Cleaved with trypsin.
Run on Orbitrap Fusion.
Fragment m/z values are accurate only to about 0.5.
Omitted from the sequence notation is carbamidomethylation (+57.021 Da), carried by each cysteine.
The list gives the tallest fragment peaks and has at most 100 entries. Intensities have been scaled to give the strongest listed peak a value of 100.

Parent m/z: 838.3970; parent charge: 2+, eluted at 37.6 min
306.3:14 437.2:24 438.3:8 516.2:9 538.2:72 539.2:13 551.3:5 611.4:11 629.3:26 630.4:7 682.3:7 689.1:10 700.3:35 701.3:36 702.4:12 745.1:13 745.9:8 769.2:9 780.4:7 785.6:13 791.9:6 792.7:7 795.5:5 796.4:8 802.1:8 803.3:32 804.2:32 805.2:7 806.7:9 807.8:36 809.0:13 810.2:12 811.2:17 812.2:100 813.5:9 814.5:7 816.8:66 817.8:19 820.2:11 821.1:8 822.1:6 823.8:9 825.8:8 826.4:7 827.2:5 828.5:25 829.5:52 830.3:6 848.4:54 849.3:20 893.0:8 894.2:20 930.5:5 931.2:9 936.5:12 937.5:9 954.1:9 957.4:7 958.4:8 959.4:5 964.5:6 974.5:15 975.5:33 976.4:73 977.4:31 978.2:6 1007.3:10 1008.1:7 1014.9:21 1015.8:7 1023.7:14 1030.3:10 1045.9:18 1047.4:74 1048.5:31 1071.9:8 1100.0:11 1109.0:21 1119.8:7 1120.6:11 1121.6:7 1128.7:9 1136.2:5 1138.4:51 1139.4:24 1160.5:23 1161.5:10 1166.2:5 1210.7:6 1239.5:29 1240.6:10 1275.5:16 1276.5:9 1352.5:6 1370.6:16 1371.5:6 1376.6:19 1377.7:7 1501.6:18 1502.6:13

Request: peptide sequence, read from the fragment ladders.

Precursor (2+) at m/z 838.3970: neutral mass 1674.779 Da.

y ladder (C-terminus first), start = water + proton (19.018):
y2 306.3: +287.3 = a mass that would fit M + R, or T + W
y3 437.2: +130.9 = M
y4 538.2: +101.0 = T
y5 701.3: +163.1 = Y
y6 848.4: +147.1 = F
y7 976.4: +128.0 = K/Q
y8 1047.4: +71.0 = A
y9 1160.5: +113.1 = L/I
y10 1275.5: +115.0 = D
y11 1376.6: +101.1 = T
Difference between MH+ and the last y ion: 299.2 = a mass that would fit L/I + W

b series read N-terminus first; origin at a proton (1.007):
b(n) 516.2: +515.2 = a gap of unknown composition
b(n) 629.3: +113.1 = L/I
b(n) 700.3: +71.0 = A
b(n) 975.5: +275.2 = a mass that would fit C(+57.02) + D, or F + K/Q, or K/Q + M(+15.99)
b(n) 1138.4: +162.9 = Y
b(n) 1239.5: +101.1 = T
b(n) 1370.6: +131.1 = M
b(n) 1501.6: +131.0 = M
The last b ion falls 156.2 short of MH+ minus water, which corresponds to R

Partial sequence: <gap 299.2>TDLA(K/Q)FYTMMR. L = Leu or Ile.

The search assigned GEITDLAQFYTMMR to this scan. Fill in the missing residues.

299.2 = GEI (calculated 299.148)
Total: 1674.775 Da calculated, 1674.779 Da from the precursor.

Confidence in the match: near certain, 99%
Identified fragments: {"306.3": "y2", "437.2": "y3", "438.3": "y3 iso1", "516.2": "b5", "538.2": "y4", "539.2": "y4 iso1", "629.3": "b6", "630.4": "b6 iso1", "682.3": "b7-H2O", "689.1": "y11++", "700.3": "b7", "701.3": "y5", "702.4": "y5 iso1", "829.5": "prec-H2O++", "848.4": "y6", "849.3": "y6 iso1", "957.4": "b9-H2O", "975.5": "b9", "976.4": "y7", "977.4": "y7 iso1", "1047.4": "y8", "1048.5": "y8 iso1", "1138.4": "b10", "1139.4": "b10 iso1", "1160.5": "y9", "1161.5": "y9 iso1", "1239.5": "b11", "1240.6": "b11 iso1", "1275.5": "y10", "1276.5": "y10 iso1", "1352.5": "b12-H2O", "1370.6": "b12", "1371.5": "b12 iso1", "1376.6": "y11", "1377.7": "y11 iso1", "1501.6": "b13", "1502.6": "b13 iso1"}